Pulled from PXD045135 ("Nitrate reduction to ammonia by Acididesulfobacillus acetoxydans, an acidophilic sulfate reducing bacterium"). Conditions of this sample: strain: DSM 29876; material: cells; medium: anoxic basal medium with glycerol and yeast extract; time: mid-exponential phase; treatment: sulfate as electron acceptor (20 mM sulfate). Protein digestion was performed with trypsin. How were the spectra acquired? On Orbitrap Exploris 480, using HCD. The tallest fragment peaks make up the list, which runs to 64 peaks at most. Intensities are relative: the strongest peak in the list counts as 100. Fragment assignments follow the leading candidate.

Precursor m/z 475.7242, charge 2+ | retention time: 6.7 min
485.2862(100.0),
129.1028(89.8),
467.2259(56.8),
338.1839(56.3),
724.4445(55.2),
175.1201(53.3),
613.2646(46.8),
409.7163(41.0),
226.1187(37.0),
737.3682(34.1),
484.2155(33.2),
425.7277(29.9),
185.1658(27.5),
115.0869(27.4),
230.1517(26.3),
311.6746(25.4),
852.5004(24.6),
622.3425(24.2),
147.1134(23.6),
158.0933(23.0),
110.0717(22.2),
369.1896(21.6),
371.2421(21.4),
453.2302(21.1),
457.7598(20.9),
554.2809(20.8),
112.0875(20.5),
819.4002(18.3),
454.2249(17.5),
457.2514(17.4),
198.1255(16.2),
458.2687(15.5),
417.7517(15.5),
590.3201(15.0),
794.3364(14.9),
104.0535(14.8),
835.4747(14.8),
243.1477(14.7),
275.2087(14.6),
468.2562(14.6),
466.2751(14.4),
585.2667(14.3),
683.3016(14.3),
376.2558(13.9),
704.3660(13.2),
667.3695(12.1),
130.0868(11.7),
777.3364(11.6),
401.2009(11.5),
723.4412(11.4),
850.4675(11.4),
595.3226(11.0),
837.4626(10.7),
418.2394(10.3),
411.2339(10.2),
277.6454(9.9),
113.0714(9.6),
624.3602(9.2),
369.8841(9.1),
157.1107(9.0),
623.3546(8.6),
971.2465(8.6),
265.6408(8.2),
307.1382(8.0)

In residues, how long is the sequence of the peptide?
The peptide has 7 residues.

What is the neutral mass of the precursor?
The expression (m/z − 1.00728) × 2 evaluates to 949.434 Da.

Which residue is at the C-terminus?
Arginine (R)

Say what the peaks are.
175.12: y1+ +R
338.18: y2+ +Y
467.23: y3+ +E
683.30: y5+ +TD
369.19: b3+ +[Gln->pyro-Glu]-QRT
484.22: b4+ +D
613.26: b5+ +E
307.14: b5++
157.11: y1-H2O+
158.09: y1-NH3+
585.27: a5+
112.09: R-NH3 immonium

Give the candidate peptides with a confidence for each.
[Gln->pyro-Glu]-QRTDEYR
Chance of being right: 98%
Another precursor seems to contribute: VLDHNPVR [z=2] - y3+ 371.24, y4+ 485.29, y5+ 622.34, y6+ 737.37